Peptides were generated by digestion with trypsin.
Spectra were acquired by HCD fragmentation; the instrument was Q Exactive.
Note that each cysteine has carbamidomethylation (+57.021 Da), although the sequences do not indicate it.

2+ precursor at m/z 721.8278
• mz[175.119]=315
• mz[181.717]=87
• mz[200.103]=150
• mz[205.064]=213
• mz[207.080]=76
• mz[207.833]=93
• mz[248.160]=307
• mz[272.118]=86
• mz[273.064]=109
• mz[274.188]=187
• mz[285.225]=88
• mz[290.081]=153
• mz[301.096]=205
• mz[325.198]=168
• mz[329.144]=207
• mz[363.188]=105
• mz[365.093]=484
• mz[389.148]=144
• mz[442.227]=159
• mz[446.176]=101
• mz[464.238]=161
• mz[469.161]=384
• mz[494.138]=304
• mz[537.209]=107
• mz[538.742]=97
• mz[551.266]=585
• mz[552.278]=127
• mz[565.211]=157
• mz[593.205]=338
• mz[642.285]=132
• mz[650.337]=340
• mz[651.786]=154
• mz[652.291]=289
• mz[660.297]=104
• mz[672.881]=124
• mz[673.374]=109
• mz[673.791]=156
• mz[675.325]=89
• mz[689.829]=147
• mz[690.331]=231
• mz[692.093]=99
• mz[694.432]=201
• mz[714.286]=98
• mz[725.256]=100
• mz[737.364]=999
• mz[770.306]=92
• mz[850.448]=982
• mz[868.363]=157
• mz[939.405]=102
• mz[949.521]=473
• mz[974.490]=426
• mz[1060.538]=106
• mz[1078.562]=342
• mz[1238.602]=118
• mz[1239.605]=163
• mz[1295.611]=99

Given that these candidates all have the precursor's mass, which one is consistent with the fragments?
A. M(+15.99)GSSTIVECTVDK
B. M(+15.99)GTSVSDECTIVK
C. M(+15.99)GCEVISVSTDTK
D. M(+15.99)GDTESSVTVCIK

C
How many b and y ions match? 3 for A, 3 for B, 15 for C and 3 for D.

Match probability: 99%
Assigned peaks: 205.064 -> b2 | 248.160 -> y2 | 290.081 -> internal CE | 301.096 -> b3-64 | 363.188 -> y3 | 365.093 -> b3 | 389.148 -> internal CEV | 464.238 -> y4 | 494.138 -> b4 | 551.266 -> y5 | 565.211 -> a5 | 593.205 -> b5 | 650.337 -> y6 | 689.829 -> precursor-64(2+) | 690.331 -> precursor-64(2+) 13C | 737.364 -> y7 | 850.448 -> y8 | 949.521 -> y9 | 1060.538 -> y10-18 | 1078.562 -> y10 | 1238.602 -> y11 | 1239.605 -> y11 13C | 1295.611 -> y12